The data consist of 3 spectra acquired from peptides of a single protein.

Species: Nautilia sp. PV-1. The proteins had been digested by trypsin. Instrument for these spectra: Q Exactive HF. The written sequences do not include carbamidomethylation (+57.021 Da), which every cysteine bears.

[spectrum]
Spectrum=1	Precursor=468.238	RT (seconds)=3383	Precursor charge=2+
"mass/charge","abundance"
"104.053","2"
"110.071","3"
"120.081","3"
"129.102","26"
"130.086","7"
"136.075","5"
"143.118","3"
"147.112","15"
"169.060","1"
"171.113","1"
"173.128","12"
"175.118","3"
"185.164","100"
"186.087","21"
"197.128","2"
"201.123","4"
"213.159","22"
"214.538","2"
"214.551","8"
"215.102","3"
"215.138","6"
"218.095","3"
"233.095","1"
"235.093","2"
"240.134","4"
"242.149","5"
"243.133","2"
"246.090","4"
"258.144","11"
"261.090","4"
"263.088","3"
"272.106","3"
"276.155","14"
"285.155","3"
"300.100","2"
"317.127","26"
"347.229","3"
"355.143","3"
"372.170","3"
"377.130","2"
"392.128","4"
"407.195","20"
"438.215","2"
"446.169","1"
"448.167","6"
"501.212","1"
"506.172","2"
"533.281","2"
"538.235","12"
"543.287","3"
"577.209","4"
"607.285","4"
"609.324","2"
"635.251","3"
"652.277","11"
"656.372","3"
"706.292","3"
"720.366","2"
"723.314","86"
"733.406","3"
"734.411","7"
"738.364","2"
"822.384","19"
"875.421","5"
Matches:
- LVANMMEK [confident, 99%]
Interpreted peaks:
104.05: Imm-M
129.10: y1-H2O
130.09: y1-NH3
143.12: int(VA-CO)
147.11: y1
171.11: int(VA)
185.16: a2
186.09: int(AN)
213.16: b2
218.10: int(NM-CO)
233.10: int(ME-CO)
235.09: int(MM-CO)
246.09: int(NM)
258.14: y2-H2O
261.09: int(ME)
263.09: int(MM)
276.16: y2
285.16: int(VAN)
317.13: int(ANM)
377.13: int(NMM)
392.13: int(MME)
407.20: y3
448.17: int(ANMM)
506.17: int(NMME)
538.24: y4
635.25: y5-NH3
652.28: y5
706.29: y6-NH3
723.31: y6
822.38: y7
Likely interfering peptide: IEGVKHEFDSLK [z=3] - b2 243.13, y3 347.23, y5 609.32, y6 738.36, y7 875.42

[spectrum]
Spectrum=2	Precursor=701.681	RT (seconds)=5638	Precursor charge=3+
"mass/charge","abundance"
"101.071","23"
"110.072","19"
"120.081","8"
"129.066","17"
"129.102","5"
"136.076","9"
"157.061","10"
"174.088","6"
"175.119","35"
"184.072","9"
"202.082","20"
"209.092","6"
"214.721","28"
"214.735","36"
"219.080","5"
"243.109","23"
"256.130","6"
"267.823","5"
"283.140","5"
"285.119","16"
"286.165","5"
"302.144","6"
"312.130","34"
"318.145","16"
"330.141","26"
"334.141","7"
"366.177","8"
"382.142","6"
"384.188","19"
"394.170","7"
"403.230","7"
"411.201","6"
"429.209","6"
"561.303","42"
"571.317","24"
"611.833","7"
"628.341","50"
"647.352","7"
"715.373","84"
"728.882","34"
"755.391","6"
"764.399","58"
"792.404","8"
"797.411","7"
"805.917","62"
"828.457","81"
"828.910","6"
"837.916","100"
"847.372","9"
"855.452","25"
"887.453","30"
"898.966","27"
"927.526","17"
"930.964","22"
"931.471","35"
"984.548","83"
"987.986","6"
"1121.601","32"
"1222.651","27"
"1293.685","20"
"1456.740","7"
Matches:
- GANSVM(+15.99)AYATHGVLSGPALDR [confident, 99%]
Interpreted peaks:
101.07: a2
110.07: Imm-H
129.07: b2
136.08: Imm-Y
174.09: int(NS-CO)
175.12: y1
184.07: int(NS-H2O)
202.08: int(NS)
219.08: int(M(+15.99)A)
243.11: b3
286.17: y5 2+
302.14: a4
312.13: b4-H2O
318.15: int(VM(+15.99)A)
330.14: b4
334.14: int(SVM(+15.99))
382.14: int(M(+15.99)AY)
403.23: y3
411.20: b5-H2O
429.21: b5
561.30: y11 2+
571.32: y5
611.83: y12 2+
628.34: y6
647.35: y13 2+
715.37: y7
728.88: y14 2+
755.39: y15-H2O 2+
764.40: y15 2+
805.92: y16-CH4SO 2+
828.46: y8
828.91: y16-H2O 2+
837.92: y16 2+
855.45: y17-CH4SO 2+
887.45: y17 2+
898.97: y18-CH4SO 2+
927.53: y9
930.96: y18 2+
931.47: y18 2+ iso1
984.55: y10
987.99: y19 2+
1121.60: y11
1222.65: y12
1293.69: y13
1456.74: y14

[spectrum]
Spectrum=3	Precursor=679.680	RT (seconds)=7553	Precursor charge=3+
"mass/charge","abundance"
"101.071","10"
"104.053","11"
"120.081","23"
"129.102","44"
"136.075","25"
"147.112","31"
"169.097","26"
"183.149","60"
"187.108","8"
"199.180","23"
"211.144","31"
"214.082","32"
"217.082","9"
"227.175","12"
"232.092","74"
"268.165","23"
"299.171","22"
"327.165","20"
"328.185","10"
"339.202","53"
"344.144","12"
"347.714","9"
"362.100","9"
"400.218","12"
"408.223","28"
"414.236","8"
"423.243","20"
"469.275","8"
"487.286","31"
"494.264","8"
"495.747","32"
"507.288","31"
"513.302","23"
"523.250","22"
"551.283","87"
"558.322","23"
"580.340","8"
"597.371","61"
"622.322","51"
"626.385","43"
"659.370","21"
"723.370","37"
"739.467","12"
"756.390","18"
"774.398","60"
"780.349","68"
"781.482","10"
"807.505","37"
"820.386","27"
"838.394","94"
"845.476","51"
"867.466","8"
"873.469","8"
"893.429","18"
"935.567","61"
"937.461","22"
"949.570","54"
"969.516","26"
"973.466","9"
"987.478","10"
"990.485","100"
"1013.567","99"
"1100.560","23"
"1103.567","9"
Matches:
- GKDVILIDDMVDTAGTM(+15.99)VK [confident, 99%]
Interpreted peaks:
104.05: Imm-M
129.10: y1-H2O
147.11: y1
169.10: b2-NH3
328.19: int(DVI)
344.14: int(IDD)
362.10: int(DDM)
400.22: b4
487.29: y5-CH4SO
494.26: y4
513.30: b5
551.28: y5
558.32: y6-CH4SO
622.32: y6
626.39: b6
659.37: y7-CH4SO
723.37: y7
739.47: b7
774.40: y8-CH4SO
820.39: y8-H2O
838.39: y8
873.47: y9-CH4SO
937.46: y9
969.52: b9
1100.56: b10
Likely interfering peptide: LKANAVPIQIPIGAEDNFK [z=3] - y3 408.22, y4 523.25, b6 597.37, y7 780.35, b8 807.51, y8 893.43, b9 935.57, y9 990.49, y10 1103.57

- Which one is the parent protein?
  Ribose-phosphate pyrophosphokinase (prs, B9L802, Nautilia profundicola).

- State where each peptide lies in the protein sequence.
  LVANMMEK (110-117), GKDVILIDDMVDTAGTMVK (210-228), GANSVMAYATHGVLSGPALDR (237-257).

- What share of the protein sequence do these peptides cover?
  Sequence coverage: 48/308 residues, 16%.